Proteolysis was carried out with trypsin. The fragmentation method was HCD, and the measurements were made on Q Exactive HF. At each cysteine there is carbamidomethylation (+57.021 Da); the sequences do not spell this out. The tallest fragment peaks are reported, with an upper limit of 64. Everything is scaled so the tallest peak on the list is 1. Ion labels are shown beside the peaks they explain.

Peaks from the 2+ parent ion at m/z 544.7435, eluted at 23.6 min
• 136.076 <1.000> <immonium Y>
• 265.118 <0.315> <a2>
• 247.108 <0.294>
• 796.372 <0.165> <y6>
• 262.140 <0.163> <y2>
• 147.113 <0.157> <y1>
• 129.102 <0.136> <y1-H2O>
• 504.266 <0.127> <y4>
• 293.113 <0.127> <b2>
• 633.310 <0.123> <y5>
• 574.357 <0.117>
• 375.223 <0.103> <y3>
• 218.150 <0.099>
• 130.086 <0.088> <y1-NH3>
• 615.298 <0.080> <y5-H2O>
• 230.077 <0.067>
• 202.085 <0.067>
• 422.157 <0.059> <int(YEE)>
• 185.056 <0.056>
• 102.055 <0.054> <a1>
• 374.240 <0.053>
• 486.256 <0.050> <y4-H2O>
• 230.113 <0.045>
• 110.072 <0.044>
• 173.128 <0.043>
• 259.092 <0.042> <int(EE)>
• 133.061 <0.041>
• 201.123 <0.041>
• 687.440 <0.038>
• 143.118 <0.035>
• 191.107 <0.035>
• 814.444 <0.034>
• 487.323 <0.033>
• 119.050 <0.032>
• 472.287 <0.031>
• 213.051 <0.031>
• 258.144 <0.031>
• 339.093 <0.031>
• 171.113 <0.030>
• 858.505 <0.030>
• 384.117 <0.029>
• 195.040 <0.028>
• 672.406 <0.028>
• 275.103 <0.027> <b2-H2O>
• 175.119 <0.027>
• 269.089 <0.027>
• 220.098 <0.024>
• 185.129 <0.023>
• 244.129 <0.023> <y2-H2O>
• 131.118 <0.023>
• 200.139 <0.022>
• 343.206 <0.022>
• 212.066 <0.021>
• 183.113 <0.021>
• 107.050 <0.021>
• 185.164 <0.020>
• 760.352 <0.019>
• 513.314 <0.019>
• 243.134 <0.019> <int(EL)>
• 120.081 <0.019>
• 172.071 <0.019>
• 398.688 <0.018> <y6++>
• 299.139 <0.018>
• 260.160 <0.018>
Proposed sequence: EYYEELDK (almost certain)
Modified residues: none
Precursor error: +1.4 ppm
Share of listed intensity explained: 61%
Cleavages seen: 6 of 7
Precursor neutral mass: 1087.472 Da
Residues whose order the peaks leave open: E1-Y2
Probably co-isolated: DNGNISLGVAK, charge 2, m/z 544.29; its peaks: y2 218.150, b2 230.077, y4 374.240, y5 487.323, y6 574.357, y7 687.440, y9 858.505